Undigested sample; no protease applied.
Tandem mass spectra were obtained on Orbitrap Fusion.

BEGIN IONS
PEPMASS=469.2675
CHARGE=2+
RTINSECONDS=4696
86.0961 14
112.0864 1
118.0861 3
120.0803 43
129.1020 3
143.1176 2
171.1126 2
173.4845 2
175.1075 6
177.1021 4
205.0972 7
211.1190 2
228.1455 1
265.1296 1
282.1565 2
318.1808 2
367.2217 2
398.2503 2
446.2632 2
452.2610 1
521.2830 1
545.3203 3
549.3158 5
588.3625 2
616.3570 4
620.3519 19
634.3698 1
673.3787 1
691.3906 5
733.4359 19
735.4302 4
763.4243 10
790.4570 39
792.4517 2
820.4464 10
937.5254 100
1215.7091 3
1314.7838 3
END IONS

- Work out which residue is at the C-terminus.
  Valine (V).

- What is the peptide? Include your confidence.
  FGLARAFGV (99%)

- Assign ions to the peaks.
  937.5254 (p); 120.0803 (imm(F)); 790.4570 (y8); 620.3519 (y6); 733.4359 (y7); 86.0961 (imm(L/I)); 763.4243 (b7); 820.4464 (b8); 205.0972 (b2); 175.1075 (y2); 549.3158 (y5); 735.4302 (a7); 616.3570 (b6); 177.1021 (a2); 118.0861 (y1); 545.3203 (b5); 367.2217 (y7++); 588.3625 (a6); 143.1176 (int(GL-CO)); 171.1126 (int(GL)); 398.2503 (int(GLAR)); 792.4517 (a8); 318.1808 (b3); 112.0864 (imm(R-NH3)); 228.1455 (int(AR))

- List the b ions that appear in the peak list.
  b2, b3, b5, b6, b7 and b8.

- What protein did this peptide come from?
  Cyclin-dependent kinase 2 (CDK2, P24941), residues 146 to 154; the same sequence is also encoded elsewhere (other genes: 1).

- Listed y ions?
  y1, y2, y5, y6, y7 and y8.

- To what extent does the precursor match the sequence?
  Expected m/z 469.2663; deviation +2.5 ppm.